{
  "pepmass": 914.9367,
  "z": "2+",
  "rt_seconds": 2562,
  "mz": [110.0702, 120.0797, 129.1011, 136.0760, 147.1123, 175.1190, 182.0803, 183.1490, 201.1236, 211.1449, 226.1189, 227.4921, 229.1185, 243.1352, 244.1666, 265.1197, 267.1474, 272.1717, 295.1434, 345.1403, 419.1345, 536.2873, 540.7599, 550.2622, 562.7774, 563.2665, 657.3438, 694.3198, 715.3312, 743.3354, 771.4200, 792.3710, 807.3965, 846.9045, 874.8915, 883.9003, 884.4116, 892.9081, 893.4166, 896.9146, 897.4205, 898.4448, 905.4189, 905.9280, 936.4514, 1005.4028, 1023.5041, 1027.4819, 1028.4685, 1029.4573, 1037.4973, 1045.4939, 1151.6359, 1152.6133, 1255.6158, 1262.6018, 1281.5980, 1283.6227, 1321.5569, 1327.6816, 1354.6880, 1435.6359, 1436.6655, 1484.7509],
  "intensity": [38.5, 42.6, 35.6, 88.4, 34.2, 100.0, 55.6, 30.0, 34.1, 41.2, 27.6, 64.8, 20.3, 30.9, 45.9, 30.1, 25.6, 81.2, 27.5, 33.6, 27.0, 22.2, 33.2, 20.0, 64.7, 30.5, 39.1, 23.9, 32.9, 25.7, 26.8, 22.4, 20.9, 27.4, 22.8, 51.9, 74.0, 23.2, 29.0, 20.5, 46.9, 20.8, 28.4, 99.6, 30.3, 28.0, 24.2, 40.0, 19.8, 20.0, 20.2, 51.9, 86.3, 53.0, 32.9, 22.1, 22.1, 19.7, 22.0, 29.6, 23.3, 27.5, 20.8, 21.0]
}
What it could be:
  FFVGPEDTEINAGNYR | highly likely
Chemical formula: C82H117N21O27
Error: +8.8 ppm
Share of listed intensity explained: 25%
Cleavages seen: 7 of 15
Organism: Bos taurus
Residues the ladder does not order: G4-D7, N11-Y15
Fragment ions: 175.1190 -> y(1), 905.9280 -> p-H2O++, 136.0760 -> Imm-Y, 120.0797 -> Imm-F, 563.2665 -> y(5)-NH3, 936.4514 -> y(8), 893.4166 -> b(8), 295.1434 -> b(2), 1435.6359 -> y(13), 267.1474 -> a(2), 694.3198 -> y(6), 792.3710 -> b(7), 807.3965 -> y(7), 1037.4973 -> y(9)

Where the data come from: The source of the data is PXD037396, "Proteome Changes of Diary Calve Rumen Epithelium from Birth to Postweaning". Organism(s): Bos taurus. Digestion: trypsin. The instrument was Q Exactive HF, and the fragmentation method was HCD.